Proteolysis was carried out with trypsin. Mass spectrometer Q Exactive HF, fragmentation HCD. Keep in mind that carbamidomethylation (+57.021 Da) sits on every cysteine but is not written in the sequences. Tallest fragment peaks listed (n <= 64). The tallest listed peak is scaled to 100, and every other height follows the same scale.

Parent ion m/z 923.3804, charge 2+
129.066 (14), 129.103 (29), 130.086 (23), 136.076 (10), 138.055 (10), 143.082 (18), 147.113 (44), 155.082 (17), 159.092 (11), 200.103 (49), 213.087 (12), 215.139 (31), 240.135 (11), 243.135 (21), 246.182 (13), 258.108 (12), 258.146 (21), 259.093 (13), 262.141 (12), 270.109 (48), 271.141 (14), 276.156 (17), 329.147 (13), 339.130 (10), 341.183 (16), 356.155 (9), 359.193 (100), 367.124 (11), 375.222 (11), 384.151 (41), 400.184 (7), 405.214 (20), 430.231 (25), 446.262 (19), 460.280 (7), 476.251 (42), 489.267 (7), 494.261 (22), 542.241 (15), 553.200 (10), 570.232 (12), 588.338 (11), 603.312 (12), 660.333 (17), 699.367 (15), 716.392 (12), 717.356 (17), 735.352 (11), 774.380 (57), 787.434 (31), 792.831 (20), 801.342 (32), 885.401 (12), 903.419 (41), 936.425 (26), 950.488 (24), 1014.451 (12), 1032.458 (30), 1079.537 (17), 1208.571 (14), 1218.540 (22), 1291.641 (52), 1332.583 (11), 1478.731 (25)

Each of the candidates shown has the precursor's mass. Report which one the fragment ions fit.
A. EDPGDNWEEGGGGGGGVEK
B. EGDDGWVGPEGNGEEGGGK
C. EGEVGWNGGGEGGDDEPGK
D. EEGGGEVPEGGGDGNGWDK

(A)

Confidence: 0.99
Marked peaks: 129.103 y1-H2O; 130.086 y1-NH3; 147.113 y1; 159.092 imm. W; 258.146 y2-H2O; 270.109 DPG internal; 271.141 GGGV internal; 276.156 y2; 375.222 y3; 384.151 PGDN internal; 489.267 y5; 570.232 PGDNW internal; 603.312 y7; 660.333 y8; 717.356 y9; 774.380 y10; 792.831 y17-NH3++; 801.342 y17++; 885.401 y11-H2O; 903.419 y11; 1014.451 y12-H2O; 1032.458 y12; 1218.540 y13; 1332.583 y14